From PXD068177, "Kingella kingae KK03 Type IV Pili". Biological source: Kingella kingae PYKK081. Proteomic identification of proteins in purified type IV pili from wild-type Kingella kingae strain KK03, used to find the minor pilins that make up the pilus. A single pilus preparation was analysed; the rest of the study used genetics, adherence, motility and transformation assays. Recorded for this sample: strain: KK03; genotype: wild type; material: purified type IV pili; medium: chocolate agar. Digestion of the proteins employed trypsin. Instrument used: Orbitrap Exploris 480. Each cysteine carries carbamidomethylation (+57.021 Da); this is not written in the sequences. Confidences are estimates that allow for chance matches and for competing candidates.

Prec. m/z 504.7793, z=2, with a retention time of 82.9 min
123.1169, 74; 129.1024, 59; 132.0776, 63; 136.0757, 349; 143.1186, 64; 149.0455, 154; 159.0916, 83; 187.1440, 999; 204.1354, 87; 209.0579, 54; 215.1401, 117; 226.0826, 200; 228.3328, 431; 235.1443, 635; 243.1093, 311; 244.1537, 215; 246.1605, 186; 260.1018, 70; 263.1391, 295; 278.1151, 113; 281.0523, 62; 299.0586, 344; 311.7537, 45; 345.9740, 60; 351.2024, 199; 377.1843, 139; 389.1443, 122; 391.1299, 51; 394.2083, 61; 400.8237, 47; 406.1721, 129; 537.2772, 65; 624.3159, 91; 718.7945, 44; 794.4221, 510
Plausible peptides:
1. TIGLSWFGK - near certain, 99%
Molecular formula: C49H73N11O12
Calculated monoisotopic mass: 1007.5440 Da
Matched intensity: 34%
Bond coverage: 5 of 8
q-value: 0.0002
Protein match: Ferrichrome receptor FcuA (fcuA, A0AAX2J2X9)
Protein positions: 186-194
Protein's organism: Kingella kingae
Neutral mass: 1007.544 Da
Stretches of unproven order: T1-I2, G3-L4, G8-K9
Assigned peaks: 204.1354 (y2) | 351.2024 (y3) | 537.2772 (y4) | 624.3159 (y5) | 794.4221 (y7) | 215.1401 (b2) | 129.1024 (y1-H2O) | 187.1440 (a2) | 159.0916 (imm W)